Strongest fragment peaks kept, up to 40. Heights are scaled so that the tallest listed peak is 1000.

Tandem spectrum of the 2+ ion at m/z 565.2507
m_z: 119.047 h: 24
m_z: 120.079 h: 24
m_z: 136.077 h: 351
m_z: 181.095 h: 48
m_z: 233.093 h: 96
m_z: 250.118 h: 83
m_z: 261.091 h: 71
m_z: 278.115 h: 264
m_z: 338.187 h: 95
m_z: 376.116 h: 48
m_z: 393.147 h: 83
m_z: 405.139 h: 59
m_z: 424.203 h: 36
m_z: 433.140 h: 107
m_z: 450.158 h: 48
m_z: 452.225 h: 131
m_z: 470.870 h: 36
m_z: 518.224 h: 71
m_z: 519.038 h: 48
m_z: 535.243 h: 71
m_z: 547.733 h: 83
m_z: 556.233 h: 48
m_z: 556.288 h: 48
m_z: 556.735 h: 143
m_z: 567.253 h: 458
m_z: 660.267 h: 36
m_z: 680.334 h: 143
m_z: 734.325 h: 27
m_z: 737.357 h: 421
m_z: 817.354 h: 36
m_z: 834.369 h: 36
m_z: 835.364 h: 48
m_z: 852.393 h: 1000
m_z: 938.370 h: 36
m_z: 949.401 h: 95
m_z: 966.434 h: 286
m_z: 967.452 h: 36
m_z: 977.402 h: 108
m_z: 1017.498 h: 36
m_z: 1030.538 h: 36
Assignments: 338.187 (y2 +YR); 452.225 (y3 +N); 567.253 (y4 +D); 680.334 (y5 +L); 737.357 (y6 +G); 852.393 (y7 +D); 966.434 (y8 +N); 278.115 (b2 +YN); 393.147 (b3 +D); 450.158 (b4 +G); 834.369 (y7-H2O); 835.364 (y7-NH3); 949.401 (y8-NH3); 261.091 (b2-NH3); 376.116 (b3-NH3); 433.140 (b4-NH3); 660.267 (b6-H2O); 938.370 (b8-NH3); 250.118 (a2); 556.735 (prec-NH3^2+); 136.077 (Y immonium)
Potential peptides:
1. YNDGLDNYR (almost certain)
PTMs: none
Molecular formula: C48H68N14O18
Theoretical neutral mass: 1128.4836 Da
Intensity explained: 80%
Bond coverage: 7 of 8
Taxon: Actinidia chinensis
Observed mass: 1128.487 Da

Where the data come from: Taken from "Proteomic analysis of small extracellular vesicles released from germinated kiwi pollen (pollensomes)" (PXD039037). The origin of the sample is Actinidia chinensis. Recorded for this sample: material: extracellular vesicles from pollen; treatment: germinated pollen; medium: germination medium (10% sucrose, boric acid, calcium nitrate). Digested with trypsin. The instrument in this experiment was TripleTOF 6600.